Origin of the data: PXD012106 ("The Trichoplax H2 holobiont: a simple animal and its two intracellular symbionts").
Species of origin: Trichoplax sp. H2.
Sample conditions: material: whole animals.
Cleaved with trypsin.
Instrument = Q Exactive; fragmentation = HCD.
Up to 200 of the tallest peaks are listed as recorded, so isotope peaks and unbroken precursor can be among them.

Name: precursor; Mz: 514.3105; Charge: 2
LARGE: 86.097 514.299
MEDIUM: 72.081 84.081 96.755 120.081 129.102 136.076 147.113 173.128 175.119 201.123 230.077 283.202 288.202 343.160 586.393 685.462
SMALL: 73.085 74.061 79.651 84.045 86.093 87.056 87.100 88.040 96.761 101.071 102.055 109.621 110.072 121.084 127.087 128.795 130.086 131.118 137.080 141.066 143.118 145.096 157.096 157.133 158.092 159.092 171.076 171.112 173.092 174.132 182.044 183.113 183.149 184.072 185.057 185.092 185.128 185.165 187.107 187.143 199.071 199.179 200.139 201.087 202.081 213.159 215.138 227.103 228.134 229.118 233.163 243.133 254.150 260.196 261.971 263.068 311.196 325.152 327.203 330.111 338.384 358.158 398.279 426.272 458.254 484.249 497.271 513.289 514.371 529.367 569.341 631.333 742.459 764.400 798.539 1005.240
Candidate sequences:
  NDIVGGLVLK: 99%
Modifications: none
Monoisotopic mass: 1026.6073 Da
Share of listed intensity explained: 51%
Cleavages seen: 6 of 9
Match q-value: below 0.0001
Residues the ladder does not order: N1-D2, G6-V8
Interpreted peaks:
72.081,imm. V
73.085,imm. V iso1
84.081,imm. K-NH3
86.097,imm. L/I
87.056,a1
87.100,imm. L/I iso1
88.040,imm. D
129.102,y1-H2O
130.086,y1-NH3
143.118,GL-CO internal
147.113,y1
157.096,VG internal
171.112,GL internal
185.165,IV-CO internal
201.123,DI-CO internal
202.081,a2
213.159,IV internal
228.134,GGL internal
229.118,DI internal
230.077,b2
260.196,y2
325.152,b3-H2O
327.203,IVGG internal
343.160,b3
529.367,y5
586.393,y6
685.462,y7
798.539,y8